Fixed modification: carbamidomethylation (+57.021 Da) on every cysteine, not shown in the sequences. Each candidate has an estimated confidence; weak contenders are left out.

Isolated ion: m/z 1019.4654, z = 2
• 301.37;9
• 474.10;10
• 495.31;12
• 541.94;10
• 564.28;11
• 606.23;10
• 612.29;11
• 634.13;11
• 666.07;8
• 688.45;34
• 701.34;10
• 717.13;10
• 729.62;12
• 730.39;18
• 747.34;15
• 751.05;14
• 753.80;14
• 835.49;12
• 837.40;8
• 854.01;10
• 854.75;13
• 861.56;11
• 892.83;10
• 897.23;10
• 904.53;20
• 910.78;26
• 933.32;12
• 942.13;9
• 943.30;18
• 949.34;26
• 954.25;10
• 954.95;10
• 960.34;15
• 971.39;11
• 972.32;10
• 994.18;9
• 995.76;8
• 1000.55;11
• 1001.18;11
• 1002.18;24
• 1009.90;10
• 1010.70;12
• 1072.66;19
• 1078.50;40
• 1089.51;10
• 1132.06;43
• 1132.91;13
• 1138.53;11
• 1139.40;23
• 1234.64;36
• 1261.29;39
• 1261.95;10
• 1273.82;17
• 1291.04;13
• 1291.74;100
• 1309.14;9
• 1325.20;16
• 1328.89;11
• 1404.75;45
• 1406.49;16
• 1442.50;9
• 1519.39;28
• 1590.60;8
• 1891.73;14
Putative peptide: FANDADIGGVENFSGSFYK (confidence 99%)
Modified residues: none; Chemical formula: C92H128N22O31; Theoretical neutral mass: 2036.9116 Da; Explained intensity: 41%; Bonds covered: 10 of 18; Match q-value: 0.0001; Order not fixed by the main ion series: F1-D4, A5-D6, S14-Y18
Fragment assignments: y6 (688.45); y7 (835.49); y8 (949.34); y9 (1078.50); y11 (1234.64); y12 (1291.74); y13 (1404.75); y15 (1590.60); b6 (634.13); b7 (747.34); b9 (861.56); b10 (960.34); b11 (1089.51); b18 (1891.73); b7-NH3 (730.39); b10-NH3 (943.30); a6 (606.23); prec-H2O^2 (1010.70)

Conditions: Source organism: Verticillium longisporum. Conditions of this sample: strain: Vl43; material: culture supernatant (exoproteome); medium: simulated xylem medium; time: 4 days in test medium after 4 days pre-culture. For digestion, trypsin was used. Fragmentation was carried out by CID, with LTQ Orbitrap Velos as the instrument. Fragment masses are of low resolution, good to about 0.5 m/z.